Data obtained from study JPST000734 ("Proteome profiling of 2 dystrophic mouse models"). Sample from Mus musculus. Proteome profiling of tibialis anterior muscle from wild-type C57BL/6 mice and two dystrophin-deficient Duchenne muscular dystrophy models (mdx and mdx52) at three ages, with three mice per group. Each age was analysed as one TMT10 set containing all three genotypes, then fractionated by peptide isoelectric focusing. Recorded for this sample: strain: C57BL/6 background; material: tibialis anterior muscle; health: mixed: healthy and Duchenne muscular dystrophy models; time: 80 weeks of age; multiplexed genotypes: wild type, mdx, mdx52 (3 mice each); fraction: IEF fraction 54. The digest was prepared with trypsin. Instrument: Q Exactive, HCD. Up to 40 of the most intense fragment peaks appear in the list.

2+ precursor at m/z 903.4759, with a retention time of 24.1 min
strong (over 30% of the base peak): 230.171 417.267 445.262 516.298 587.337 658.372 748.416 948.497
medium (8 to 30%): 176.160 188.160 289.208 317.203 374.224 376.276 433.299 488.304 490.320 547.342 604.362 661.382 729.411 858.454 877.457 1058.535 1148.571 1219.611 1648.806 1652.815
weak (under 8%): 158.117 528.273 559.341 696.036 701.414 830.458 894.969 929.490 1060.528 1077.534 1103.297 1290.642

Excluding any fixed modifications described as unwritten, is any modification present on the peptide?
Yes. Reportable: a TMT 6/10/11-plex tag on the N-terminus and a TMT 6/10/11-plex tag on K17.

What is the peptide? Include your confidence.
[TMT6plex]-SGAAAAAEAESGGGGGK[TMT6plex], probability 0.99

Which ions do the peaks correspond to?
230.171 [whole tag], 445.262 [b3], 516.298 [b4], 587.337 [b5], 658.372 [b6], 748.416 [y7], 948.497 [y9], 417.267 [a3], 661.382 [y6], 858.454 [b8], 317.203 [b1], 729.411 [b7], 374.224 [b2], 547.342 [y4], 877.457 [y8], 604.362 [y5], 488.304 [a4], 1219.611 [y12], 289.208 [a1], 1148.571 [y11], 490.320 [y3], 376.276 [y1], 433.299 [y2], 1058.535 [b10], 559.341 [a5], 1290.642 [y13], 1077.534 [y10], 894.969 [precursor-17^2], 929.490 [b9], 830.458 [a8], 701.414 [a7]

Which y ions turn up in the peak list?
y1, y2, y3, y4, y5, y6, y7, y8, y9, y10, y11, y12 and y13.

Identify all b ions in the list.
b1, b2, b3, b4, b5, b6, b7, b8, b9 and b10.

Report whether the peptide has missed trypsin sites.
No.